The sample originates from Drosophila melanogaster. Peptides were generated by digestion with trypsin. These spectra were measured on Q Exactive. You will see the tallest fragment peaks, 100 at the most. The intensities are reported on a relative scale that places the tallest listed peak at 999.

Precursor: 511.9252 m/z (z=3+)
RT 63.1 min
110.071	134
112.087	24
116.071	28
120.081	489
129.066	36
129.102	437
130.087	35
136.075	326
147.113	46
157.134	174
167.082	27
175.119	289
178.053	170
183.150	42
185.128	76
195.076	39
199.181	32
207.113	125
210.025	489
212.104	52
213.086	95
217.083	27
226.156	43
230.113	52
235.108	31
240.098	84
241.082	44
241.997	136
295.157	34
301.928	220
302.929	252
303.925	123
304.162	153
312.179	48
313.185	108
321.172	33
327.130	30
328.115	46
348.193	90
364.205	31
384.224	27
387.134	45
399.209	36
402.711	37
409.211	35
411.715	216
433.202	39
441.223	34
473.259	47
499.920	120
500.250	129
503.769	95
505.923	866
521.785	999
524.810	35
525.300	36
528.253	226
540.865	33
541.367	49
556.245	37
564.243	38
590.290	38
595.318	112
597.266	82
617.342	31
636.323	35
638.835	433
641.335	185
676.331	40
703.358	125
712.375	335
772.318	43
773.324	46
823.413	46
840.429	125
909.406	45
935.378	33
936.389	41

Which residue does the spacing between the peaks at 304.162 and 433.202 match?
Subtraction gives 129.040, which matches the residue mass of glutamate (E) (129.043).

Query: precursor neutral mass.
Using (m/z − 1.00728) × 3, the mass is 1532.754 Da.

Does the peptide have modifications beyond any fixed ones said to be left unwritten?
No, nothing to report.

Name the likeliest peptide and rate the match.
{"QESFPKVEREER": "confident, 99%"}

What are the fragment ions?
y1 175.119; y2 304.162; y3 433.202; y4^2 295.157; y6^2 409.211; y7^2 473.259; y8^2 521.785; y9^2 595.318; y10^2 638.835; y11^2 703.358; b2-H2O 240.098; b2-NH3 241.082; b3-H2O 327.130; b3-NH3 328.115; a2 230.113; precursor-H2O^3 505.923; R-NH3 immonium 112.087; F immonium 120.081

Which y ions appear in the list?
y1, y2, y3, y4, y6, y7, y8, y9, y10 and y11.

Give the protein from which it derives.
IP13321p (Dmel\CG15784, Q9W4C1), residues 512 to 523.

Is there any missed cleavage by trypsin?
2 skipped, after K6 and R9.

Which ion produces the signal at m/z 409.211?
m/z 409.211: y6^2, the last 6 residues (VEREER), charge 2+.